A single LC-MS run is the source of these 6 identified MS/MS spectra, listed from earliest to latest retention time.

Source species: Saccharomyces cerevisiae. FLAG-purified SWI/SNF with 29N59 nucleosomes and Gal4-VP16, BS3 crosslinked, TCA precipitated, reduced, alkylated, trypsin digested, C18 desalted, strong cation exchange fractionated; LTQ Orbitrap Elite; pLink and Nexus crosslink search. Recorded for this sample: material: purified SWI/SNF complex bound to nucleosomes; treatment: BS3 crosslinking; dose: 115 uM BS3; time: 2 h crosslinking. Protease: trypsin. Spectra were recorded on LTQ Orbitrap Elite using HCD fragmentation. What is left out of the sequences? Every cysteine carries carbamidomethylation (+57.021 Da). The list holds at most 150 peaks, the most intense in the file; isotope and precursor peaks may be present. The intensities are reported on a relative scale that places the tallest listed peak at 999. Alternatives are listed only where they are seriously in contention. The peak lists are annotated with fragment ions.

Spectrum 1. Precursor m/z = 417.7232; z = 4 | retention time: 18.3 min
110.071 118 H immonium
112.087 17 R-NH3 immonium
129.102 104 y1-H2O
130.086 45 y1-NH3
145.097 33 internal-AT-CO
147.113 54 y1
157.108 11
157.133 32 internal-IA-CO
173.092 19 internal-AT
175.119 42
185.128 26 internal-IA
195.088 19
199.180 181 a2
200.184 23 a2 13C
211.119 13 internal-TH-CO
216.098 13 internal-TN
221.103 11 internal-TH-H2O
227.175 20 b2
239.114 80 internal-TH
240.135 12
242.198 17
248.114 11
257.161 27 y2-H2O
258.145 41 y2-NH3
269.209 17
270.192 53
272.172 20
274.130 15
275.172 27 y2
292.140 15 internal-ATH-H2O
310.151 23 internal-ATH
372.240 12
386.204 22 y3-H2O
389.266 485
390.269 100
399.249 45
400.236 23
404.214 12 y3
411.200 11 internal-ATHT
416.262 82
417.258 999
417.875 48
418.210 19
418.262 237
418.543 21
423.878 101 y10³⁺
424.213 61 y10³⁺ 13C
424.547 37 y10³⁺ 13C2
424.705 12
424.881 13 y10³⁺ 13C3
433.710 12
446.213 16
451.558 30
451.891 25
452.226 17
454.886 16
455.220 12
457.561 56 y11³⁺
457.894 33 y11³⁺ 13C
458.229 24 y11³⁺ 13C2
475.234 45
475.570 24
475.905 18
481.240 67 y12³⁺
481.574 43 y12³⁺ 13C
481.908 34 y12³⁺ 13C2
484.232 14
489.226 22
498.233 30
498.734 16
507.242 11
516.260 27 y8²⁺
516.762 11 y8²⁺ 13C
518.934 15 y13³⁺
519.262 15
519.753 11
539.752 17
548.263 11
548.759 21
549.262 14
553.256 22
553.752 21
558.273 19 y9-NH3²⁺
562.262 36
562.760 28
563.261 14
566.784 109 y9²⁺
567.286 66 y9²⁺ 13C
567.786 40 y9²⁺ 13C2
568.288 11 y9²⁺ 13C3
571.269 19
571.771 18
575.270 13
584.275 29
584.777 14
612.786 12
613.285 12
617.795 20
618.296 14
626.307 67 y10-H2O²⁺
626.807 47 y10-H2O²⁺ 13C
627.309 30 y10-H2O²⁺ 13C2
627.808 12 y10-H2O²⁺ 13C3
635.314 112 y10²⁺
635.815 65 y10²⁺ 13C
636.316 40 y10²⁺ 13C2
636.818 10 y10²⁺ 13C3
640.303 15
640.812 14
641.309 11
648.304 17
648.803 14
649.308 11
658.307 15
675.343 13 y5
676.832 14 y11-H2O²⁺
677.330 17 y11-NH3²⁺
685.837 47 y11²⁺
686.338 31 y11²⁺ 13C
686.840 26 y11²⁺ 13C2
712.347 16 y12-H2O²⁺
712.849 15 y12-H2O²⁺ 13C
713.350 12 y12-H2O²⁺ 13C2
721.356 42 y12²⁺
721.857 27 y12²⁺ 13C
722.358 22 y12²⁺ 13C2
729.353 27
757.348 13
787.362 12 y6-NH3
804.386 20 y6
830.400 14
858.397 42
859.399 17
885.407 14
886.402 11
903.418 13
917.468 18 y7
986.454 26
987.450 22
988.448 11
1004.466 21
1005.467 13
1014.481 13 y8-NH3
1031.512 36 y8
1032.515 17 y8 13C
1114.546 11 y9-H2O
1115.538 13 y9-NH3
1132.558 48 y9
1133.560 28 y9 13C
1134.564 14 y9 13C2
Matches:
1. LIATHTNLERDEQK	very high, 99%
Calculated monoisotopic mass: 1666.8638 Da

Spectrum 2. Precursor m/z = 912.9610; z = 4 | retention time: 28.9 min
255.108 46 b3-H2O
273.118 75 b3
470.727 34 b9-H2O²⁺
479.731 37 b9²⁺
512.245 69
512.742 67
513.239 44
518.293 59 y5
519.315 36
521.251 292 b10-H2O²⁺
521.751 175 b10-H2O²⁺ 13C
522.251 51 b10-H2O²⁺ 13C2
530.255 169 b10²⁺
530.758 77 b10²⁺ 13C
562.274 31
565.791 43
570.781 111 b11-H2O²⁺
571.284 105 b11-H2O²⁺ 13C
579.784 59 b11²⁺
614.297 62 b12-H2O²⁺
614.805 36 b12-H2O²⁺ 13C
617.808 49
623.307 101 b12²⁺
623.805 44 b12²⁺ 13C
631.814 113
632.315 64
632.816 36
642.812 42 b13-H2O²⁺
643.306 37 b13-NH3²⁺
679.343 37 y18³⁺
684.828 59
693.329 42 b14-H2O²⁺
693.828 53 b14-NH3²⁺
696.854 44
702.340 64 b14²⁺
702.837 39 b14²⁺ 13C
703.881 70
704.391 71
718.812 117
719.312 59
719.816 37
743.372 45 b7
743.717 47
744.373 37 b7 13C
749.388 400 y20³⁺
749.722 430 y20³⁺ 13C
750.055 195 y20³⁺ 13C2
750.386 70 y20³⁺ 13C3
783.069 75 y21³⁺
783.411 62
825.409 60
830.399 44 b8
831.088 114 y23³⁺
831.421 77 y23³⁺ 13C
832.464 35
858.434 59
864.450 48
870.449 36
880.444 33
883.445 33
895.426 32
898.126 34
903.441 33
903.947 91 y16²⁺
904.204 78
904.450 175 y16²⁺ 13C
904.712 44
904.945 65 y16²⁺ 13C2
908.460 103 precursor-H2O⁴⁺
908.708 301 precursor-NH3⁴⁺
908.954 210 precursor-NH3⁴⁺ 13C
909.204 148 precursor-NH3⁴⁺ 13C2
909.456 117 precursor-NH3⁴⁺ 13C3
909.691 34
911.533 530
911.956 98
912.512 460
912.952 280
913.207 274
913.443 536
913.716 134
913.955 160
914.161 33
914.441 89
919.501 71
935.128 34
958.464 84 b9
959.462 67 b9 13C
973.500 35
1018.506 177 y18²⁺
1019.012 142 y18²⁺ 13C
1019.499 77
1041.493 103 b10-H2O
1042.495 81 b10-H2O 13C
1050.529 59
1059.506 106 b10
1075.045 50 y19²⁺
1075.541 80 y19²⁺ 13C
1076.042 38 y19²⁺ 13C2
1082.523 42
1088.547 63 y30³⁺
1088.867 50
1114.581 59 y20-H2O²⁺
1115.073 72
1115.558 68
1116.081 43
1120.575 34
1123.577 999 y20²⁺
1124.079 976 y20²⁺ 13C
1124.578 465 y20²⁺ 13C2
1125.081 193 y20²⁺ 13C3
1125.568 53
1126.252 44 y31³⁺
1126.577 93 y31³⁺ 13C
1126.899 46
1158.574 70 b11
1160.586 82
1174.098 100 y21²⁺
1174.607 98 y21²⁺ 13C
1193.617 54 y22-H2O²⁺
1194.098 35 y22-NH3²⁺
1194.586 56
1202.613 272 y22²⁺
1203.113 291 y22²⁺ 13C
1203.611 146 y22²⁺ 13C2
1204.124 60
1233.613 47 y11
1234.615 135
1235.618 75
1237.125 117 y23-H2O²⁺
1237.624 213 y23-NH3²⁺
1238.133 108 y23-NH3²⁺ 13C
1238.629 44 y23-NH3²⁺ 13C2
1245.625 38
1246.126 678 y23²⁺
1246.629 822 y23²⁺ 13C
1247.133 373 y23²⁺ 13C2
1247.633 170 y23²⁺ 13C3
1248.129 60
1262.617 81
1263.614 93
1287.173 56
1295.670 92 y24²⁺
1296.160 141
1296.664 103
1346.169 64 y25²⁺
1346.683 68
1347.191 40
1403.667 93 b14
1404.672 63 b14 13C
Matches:
1. NGTLDKNSQTVSGTPITQTESKKEENETISNVAK	very high, 99%
Calculated monoisotopic mass: 3647.8126 Da

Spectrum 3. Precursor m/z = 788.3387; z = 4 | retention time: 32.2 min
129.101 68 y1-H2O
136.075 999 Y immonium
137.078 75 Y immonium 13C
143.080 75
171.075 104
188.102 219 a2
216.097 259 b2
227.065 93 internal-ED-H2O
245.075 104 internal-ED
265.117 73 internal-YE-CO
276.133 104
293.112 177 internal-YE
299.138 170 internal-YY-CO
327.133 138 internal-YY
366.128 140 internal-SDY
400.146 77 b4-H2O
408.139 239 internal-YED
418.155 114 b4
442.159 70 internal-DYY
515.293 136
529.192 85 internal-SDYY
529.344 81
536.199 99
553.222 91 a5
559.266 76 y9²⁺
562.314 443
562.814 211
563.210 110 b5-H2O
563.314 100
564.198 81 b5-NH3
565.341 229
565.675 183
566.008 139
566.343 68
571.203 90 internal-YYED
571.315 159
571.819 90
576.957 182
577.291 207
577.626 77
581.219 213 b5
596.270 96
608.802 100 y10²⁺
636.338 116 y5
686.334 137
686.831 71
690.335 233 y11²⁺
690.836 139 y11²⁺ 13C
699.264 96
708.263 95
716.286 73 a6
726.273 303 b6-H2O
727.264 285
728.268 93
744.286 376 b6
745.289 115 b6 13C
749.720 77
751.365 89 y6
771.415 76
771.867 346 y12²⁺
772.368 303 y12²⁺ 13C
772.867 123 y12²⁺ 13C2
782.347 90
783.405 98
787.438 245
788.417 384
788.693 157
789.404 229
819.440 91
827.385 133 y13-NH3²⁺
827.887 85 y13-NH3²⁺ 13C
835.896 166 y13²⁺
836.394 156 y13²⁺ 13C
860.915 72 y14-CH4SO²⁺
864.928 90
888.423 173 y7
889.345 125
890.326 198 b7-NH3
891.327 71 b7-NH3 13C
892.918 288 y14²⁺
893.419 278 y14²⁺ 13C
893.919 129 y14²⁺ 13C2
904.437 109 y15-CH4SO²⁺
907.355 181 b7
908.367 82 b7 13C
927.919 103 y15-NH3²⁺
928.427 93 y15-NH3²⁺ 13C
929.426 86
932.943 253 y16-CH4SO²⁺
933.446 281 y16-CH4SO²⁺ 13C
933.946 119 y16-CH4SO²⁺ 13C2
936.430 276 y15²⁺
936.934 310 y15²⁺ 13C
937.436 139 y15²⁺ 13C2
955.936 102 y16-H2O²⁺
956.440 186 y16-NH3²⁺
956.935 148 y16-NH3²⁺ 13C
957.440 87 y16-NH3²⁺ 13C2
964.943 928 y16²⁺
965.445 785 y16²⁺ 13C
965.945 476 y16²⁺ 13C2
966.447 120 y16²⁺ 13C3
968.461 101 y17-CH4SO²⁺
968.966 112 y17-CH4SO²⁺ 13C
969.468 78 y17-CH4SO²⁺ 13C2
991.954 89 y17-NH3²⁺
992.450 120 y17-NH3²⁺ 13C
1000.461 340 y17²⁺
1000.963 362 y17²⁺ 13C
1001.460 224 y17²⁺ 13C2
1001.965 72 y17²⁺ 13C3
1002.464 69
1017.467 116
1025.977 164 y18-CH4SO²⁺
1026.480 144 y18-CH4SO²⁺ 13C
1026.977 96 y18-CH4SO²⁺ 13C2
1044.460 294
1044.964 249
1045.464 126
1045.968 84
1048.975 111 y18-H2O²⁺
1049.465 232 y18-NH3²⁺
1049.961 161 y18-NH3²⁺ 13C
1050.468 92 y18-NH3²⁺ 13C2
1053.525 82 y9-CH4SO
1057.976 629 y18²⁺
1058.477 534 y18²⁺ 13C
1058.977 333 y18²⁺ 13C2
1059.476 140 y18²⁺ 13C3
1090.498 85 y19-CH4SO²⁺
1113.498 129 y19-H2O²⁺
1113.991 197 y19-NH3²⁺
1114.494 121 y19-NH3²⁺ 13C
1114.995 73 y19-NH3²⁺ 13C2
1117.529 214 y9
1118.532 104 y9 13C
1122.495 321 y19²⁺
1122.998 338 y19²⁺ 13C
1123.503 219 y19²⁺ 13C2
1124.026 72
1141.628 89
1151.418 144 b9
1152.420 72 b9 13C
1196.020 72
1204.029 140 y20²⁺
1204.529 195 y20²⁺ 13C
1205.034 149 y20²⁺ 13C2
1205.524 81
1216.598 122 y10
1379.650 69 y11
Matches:
1. NTSDYYYEDAGSNQYYVTQHDKM(ox)VDK	very high, 99%
Calculated monoisotopic mass: 3149.3196 Da

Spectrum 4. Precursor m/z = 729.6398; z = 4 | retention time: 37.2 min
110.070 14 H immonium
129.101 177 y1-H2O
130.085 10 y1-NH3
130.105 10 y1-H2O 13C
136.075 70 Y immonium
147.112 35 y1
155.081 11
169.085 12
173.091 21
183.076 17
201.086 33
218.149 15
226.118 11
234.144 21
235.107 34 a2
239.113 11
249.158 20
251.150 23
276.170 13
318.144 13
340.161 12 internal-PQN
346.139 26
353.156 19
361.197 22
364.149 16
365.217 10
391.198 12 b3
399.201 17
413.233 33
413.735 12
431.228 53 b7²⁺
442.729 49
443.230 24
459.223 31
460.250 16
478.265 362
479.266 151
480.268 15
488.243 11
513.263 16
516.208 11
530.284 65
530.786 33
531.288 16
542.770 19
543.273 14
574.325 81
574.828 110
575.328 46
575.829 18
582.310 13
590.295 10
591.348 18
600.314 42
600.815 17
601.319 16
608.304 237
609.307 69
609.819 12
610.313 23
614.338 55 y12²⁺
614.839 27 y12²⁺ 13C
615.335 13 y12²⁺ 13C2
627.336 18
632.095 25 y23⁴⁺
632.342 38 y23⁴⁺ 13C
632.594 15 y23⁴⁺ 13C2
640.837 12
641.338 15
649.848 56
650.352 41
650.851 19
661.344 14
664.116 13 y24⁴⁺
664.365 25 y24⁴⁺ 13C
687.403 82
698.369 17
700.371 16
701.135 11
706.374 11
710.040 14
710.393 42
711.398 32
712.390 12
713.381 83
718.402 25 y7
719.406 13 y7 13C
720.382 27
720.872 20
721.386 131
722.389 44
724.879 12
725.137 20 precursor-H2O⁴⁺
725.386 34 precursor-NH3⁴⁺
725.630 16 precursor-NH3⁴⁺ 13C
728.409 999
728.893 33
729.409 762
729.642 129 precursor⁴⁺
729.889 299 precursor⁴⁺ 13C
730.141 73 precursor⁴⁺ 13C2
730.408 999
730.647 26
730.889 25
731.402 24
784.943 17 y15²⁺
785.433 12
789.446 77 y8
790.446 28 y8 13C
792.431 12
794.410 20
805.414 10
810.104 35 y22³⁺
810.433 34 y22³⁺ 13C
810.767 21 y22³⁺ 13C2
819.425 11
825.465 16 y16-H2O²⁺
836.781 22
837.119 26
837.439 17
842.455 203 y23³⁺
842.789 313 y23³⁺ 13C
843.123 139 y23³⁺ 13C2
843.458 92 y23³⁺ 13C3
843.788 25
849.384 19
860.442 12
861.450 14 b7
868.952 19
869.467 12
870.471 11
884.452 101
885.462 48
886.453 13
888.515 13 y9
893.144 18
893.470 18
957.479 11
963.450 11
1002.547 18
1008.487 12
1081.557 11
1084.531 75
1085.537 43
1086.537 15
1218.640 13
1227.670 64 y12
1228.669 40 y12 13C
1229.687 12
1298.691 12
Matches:
1. DFKPPYIYSHVNKVPQNVAGDKTAVK	high, 90%
Calculated monoisotopic mass: 2914.5341 Da

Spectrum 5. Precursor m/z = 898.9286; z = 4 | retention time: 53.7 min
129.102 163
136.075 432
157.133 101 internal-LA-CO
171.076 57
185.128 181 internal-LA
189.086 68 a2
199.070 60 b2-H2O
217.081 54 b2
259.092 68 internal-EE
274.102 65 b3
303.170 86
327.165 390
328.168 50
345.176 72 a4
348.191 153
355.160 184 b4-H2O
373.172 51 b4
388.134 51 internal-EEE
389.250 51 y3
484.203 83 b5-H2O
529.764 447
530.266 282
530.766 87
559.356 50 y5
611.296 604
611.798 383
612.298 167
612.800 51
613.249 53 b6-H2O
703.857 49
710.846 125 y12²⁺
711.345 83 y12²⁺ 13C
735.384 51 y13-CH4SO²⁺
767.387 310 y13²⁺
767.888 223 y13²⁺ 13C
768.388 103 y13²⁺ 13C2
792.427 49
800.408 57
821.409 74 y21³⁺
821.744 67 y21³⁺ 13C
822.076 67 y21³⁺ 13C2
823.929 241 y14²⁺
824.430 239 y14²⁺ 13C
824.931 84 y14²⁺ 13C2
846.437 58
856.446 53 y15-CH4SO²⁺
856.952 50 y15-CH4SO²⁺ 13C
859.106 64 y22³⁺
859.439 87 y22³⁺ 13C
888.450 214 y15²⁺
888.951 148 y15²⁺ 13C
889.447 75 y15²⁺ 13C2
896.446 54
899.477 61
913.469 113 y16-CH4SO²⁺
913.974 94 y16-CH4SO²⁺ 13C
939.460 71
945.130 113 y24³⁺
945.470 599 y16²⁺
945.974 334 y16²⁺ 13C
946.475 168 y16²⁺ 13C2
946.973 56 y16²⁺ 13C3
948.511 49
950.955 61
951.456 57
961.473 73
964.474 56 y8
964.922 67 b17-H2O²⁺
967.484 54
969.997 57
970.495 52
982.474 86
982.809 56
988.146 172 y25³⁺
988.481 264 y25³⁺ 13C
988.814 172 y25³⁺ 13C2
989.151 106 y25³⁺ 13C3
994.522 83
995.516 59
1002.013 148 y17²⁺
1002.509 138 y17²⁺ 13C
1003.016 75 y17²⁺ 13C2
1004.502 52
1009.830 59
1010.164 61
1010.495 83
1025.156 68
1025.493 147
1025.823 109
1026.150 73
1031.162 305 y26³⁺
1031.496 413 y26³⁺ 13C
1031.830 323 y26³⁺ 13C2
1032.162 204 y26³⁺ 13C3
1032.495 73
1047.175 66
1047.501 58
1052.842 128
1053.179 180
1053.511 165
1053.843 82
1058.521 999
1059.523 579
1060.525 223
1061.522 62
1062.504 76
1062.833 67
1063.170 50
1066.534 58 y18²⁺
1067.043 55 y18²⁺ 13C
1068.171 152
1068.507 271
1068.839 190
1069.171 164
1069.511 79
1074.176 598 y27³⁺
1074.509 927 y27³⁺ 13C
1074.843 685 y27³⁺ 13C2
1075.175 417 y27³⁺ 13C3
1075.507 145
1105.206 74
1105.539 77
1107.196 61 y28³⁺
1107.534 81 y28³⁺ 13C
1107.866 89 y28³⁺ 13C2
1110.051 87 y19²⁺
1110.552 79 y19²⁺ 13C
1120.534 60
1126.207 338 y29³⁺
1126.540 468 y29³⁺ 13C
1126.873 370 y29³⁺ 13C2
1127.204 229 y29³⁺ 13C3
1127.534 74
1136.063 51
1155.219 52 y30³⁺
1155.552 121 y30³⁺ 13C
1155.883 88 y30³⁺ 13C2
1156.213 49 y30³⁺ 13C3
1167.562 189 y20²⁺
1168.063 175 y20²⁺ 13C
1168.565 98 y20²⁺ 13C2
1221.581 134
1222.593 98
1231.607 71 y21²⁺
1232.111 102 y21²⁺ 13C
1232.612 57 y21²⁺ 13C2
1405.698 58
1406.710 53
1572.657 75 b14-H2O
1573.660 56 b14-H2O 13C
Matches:
1. ESGVEEEEELKDSEINEILARNDEEM(ox)AVLTR	very high, 99%
Calculated monoisotopic mass: 3591.6734 Da

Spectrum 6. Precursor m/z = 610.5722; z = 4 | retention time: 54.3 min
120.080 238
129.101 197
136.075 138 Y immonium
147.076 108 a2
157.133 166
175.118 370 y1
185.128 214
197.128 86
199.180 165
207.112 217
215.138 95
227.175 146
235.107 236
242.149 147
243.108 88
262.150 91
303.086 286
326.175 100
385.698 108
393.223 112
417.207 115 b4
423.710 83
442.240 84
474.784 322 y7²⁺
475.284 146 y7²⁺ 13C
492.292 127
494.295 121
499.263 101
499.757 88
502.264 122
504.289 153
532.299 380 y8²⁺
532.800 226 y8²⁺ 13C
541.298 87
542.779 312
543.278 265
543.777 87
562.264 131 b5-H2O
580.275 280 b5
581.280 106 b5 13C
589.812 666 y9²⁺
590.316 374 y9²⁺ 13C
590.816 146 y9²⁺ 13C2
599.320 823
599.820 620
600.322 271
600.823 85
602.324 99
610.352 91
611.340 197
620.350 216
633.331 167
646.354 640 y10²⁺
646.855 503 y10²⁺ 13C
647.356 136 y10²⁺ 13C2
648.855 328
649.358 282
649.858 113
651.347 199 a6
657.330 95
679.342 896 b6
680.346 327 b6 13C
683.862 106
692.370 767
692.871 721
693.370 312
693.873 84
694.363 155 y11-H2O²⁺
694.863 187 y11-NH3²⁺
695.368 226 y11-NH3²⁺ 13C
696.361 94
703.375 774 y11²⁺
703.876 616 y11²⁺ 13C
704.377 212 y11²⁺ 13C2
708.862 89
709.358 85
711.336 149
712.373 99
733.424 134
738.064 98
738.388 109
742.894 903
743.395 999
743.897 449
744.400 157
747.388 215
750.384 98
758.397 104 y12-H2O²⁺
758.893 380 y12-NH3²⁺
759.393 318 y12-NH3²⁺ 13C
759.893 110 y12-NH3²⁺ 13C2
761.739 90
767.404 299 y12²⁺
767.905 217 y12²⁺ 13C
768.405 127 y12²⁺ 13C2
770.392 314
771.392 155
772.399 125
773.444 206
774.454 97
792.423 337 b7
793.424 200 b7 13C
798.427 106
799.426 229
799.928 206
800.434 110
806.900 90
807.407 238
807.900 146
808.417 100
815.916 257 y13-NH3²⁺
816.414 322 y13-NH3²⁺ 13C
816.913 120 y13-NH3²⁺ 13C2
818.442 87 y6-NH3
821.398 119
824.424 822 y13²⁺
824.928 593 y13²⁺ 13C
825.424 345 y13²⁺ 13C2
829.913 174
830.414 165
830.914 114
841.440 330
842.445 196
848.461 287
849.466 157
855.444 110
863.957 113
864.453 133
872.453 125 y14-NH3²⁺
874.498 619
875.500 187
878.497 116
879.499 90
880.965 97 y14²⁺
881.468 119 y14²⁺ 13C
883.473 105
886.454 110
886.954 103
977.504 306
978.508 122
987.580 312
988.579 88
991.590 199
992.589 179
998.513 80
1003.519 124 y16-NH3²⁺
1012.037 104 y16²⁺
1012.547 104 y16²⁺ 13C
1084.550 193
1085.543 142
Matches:
1. SSNKYVINQNLDDIEVYLRR	very high, 99%
Calculated monoisotopic mass: 2438.2554 Da